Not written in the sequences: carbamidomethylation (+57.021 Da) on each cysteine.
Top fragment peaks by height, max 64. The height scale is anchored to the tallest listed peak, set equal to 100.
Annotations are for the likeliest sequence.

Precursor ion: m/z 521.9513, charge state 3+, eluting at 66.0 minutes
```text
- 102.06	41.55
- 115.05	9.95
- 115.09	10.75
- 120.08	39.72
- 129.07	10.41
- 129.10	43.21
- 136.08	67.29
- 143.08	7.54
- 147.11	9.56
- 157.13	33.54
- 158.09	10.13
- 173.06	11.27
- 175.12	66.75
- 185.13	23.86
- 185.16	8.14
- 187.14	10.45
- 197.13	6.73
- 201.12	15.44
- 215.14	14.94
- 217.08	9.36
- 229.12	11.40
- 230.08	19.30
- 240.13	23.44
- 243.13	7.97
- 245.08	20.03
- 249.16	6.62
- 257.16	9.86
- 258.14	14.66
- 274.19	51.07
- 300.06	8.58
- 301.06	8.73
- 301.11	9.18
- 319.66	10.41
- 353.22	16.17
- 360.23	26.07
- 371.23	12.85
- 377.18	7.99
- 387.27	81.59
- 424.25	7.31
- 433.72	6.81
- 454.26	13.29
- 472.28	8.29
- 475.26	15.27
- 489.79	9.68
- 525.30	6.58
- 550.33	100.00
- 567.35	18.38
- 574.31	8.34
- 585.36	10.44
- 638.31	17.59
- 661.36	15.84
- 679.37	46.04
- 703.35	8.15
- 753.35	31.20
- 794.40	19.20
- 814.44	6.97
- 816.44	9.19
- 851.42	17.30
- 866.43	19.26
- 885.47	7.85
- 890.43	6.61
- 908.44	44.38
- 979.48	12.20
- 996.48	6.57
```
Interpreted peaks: y1 +R 175.12; y2 +V 274.19; y3 +I 387.27; y4 +Y 550.33; y5 +E 679.37; y6 +D 794.40; y7 +G 851.42; y8 +G 908.44; y9 +A 979.48; b2 +EK 258.14; b3 +I 371.23; b5 +TL 585.36; b9 885.47; y1-NH3 158.09; y2-NH3 257.16; y5-H2O 661.36; y8-H2O 890.43; b2-H2O 240.13; b3-H2O 353.22; b4-H2O 454.26; b5-H2O 567.35; a1 102.06; internal-GG 115.05; internal-AG 129.07; internal-LA-CO 157.13; internal-GD 173.06; internal-LA 185.13; internal-IT-CO 187.14; internal-IT-H2O 197.13; internal-IT 215.14; internal-DE-CO 217.08; internal-GGD 230.08; internal-DE 245.08; internal-AGGD 301.11; Imm-Y 136.08
Suggested sequence: EKITLAGGDEYIVR - confident, 99%
Modified residues: none; Calculated monoisotopic mass: 1562.8304 Da; Precursor error: +1.1 ppm; Explained intensity: 70%; Cleavages seen: 11 of 13; Stretches of unproven order: E1-K2, T4-L5

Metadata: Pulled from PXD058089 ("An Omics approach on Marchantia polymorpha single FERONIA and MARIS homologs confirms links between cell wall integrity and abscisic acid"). Material from Marchantia polymorpha was analysed. Experimental condition: run type: fraction series; material: thallus with rhizoids; pooled conditions: Tak-1, Tak-2, Mpfer-1, Mpmri-1; extract: strong cation exchange fractionation; fraction: SCX fraction 8. Digestion enzyme: trypsin. The mass spectrometer used was Q Exactive Plus, with HCD as the fragmentation method.